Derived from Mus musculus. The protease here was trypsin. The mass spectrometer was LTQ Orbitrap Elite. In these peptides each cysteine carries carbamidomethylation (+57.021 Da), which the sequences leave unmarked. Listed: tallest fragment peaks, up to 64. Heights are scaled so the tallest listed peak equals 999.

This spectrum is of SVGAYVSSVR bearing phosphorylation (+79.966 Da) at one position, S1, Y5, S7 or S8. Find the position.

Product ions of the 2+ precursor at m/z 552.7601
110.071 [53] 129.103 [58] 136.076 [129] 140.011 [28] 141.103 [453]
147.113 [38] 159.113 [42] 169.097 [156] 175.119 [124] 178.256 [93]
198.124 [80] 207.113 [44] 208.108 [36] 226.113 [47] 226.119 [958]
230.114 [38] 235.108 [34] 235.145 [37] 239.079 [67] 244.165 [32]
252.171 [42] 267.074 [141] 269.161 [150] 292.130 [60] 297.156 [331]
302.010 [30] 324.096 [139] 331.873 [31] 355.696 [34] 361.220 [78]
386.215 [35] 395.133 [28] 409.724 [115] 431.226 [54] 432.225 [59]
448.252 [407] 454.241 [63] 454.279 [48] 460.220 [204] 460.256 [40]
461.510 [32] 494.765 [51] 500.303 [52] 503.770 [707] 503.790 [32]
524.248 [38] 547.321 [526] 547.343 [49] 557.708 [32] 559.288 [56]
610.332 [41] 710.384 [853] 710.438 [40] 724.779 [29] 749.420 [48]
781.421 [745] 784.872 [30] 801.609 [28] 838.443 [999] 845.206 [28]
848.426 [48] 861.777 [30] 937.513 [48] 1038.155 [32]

Take y6 at 710.384, y7 at 781.421 and y8 at 838.443: this evidence fits S1 and not Y5. Ion evidence (y6 at 710.384, y7 at 781.421 and y8 at 838.443) fits S1, not S7. S1, not S8, is consistent with y6 at 710.384, y7 at 781.421 and y8 at 838.443. The position is S1, as in S[Phospho]VGAYVSSVR.

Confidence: near certain, 99%
Ion assignments:
136.076: Imm-Y
140.011: a1
169.097: b2-H3PO4
175.119: y1
207.113: int. AY-CO
226.119: b3-H3PO4
235.108: int. AY
239.079: a2
267.074: b2
292.130: int. GAY
297.156: b4-H3PO4
324.096: b3
355.696: y6(2+)
361.220: y3
395.133: b4
431.226: y4-NH3
448.252: y4
460.220: b5-H3PO4
460.256: y9-H2O(2+)
503.770: prec-H3PO4(2+)
547.321: y5
559.288: b6-H3PO4
710.384: y6
781.421: y7
838.443: y8
937.513: y9